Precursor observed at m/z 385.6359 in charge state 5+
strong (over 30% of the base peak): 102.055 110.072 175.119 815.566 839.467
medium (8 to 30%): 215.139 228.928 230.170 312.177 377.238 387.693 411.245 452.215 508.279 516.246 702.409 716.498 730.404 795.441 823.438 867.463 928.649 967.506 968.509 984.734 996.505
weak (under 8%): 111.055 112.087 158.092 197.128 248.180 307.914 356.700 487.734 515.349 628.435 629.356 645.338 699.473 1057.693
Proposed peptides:
#1 (+229.16)-NRETHEIVALK(+229.16)R (0.99)
PTMs: a TMT 6/10/11-plex tag on the N-terminus and a TMT 6/10/11-plex tag on K11
Calculated mass: 1923.1420 Da
Mass error: +0.6 ppm
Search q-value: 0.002
Species: Homo sapiens
Residues the ladder does not order: N1-E3, A9-K11
Fragment matches: 175.119 (y1) | 716.498 (y4) | 815.566 (y5) | 928.649 (y6) | 1057.693 (y7) | 629.356 (b3) | 730.404 (b4) | 867.463 (b5) | 996.505 (b6) | 158.092 (y1-NH3) | 515.349 (y2-NH3) | 628.435 (y3-NH3) | 699.473 (y4-NH3) | 356.700 (b4-H2O++) | 702.409 (a4) | 839.467 (a5) | 968.509 (a6) | 102.055 (imm(E)) | 110.072 (imm(H)) | 112.087 (imm(R-NH3)) | 230.170 (whole tag)

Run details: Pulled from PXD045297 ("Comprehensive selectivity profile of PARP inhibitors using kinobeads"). Material from Homo sapiens was analysed. Lysate mix (HEK293, K-562, placenta, HepG2) incubated with kinobeads and inhibitor dose series (30 uM start, 5-fold dilution); TMT labelled, no offline fractionation, Orbitrap LC-MS/MS. Sample conditions: material: lysate mix of HEK293, K-562, HepG2 cells and placenta; method: kinobeads pull-down, TMT labelled. Enzyme used for proteolysis: trypsin.